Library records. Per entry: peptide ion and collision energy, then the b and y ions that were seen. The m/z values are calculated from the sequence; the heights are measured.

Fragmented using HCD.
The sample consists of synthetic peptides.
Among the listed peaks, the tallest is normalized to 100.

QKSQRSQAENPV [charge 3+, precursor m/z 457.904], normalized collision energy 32
118.086 2 y1
215.139 100 y2
329.182 3 y3
344.193 3 b3
358.196 5 b6^2+
422.225 5 b7^2+
457.744 10 b8^2+
514.760 3 y9^2+
522.265 28 b9^2+
579.286 47 b10^2+
628.353 3 b5
715.385 3 b6
843.443 3 b7
914.480 2 b8
1043.523 8 b9

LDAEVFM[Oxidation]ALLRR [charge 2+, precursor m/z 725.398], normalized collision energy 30
175.119 22 y1
229.118 8 b2
300.155 9 b3
429.198 14 b4
444.304 1 y3
511.302 13 y8^2+
528.266 5 b5
611.342 100 y10^2+
668.856 3 y11^2+
922.529 2 y7
1275.677 7 b11

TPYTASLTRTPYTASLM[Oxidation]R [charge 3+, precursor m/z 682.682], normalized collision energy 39
175.119 100 y1
199.108 70 b2
362.171 50 b3
435.238 5 y3
463.219 11 b4
496.264 7 b9^2+
522.270 6 y4
593.308 8 y5
595.314 4 b11^2+
656.838 6 y11^2+
694.355 7 y6
713.380 10 y12^2+
756.896 15 y13^2+
792.414 20 y14^2+
842.938 31 y15^2+
857.419 15 y7
924.470 19 y16^2+
954.471 9 y8
991.521 47 b9
1092.568 9 b10

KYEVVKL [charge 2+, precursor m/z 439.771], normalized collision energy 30
132.102 37 y1
260.197 78 y2
292.166 14 b2
310.176 2 b5^2+
359.265 22 y3
374.224 2 b6^2+
421.208 14 b3
458.334 13 y4
520.277 40 b4
587.376 47 y5
619.345 100 b5
747.440 25 b6
750.440 75 y6

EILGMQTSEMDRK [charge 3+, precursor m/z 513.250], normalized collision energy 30
147.113 7 y1
243.134 8 b2
303.214 10 y2
383.182 2 y6^2+
418.241 2 y3
433.705 5 y7^2+
497.735 11 y8^2+
549.281 9 y4
563.255 18 y9^2+
591.766 100 y10^2+
648.308 58 y11^2+
678.324 7 y5
765.356 20 y6
866.404 26 y7
994.462 10 y8

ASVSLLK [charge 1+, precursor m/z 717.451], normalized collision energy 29
147.113 65 y1
260.197 100 y2
458.261 95 b5
460.313 71 y4
571.345 51 b6

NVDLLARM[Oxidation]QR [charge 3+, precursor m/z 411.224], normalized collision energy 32
175.119 32 y1
214.119 14 b2
303.178 7 y2
303.661 4 y4^2+
329.146 2 b3
339.179 43 y5^2+
395.721 43 y6^2+
450.213 5 y3
452.263 64 y7^2+
509.777 100 y8^2+
559.311 14 y9^2+

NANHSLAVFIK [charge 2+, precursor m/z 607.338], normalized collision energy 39
147.113 100 y1
186.087 28 b2
260.197 53 y2
300.130 7 b3
354.675 2 b7^2+
407.265 27 y3
437.189 18 b4
457.777 4 y8^2+
506.334 9 y4
524.221 23 b5
577.371 9 y5
637.305 27 b6
690.455 9 y6
708.342 74 b7
777.487 18 y7
807.411 58 b8
914.546 8 y8
954.479 15 b9
1028.589 4 y9

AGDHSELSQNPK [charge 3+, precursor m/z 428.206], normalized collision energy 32
129.066 11 b2
147.113 14 y1
244.166 94 y2
287.153 4 y5^2+
299.117 4 b6^2+
355.659 1 b7^2+
358.208 35 y3
381.152 11 b4
399.175 1 b8^2+
468.184 15 b5
486.267 19 y4
520.262 17 y9^2+
573.299 100 y5
577.775 4 y10^2+
597.226 37 b6
606.286 24 y11^2+
686.383 22 y6
710.310 11 b7
815.426 13 y7
902.458 24 y8

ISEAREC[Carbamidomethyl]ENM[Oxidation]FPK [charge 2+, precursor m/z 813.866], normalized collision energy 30
147.113 11 y1
201.123 3 b2
244.166 100 y2
391.234 17 y3
545.235 16 b9^2+
557.304 2 b5
618.753 21 b10^2+
649.287 15 y10^2+
652.312 3 y5
692.287 3 b11^2+
713.808 2 y11^2+
757.324 3 y12^2+
941.386 2 y7
975.420 11 b8
1070.428 2 y8
1089.463 16 b9
1236.498 15 b10
1383.567 37 b11

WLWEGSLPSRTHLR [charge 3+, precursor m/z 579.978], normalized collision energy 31
175.119 5 y1
288.203 1 y2
300.171 11 b2
433.751 3 y7^2+
486.250 1 b3
490.293 1 y8^2+
526.310 1 y4
533.809 3 y9^2+
562.320 32 y10^2+
615.293 1 b4
626.841 36 y11^2+
719.881 100 y12^2+
725.865 1 b12^2+
769.443 1 y6
776.423 18 y13^2+
782.407 1 b13^2+
866.495 1 y7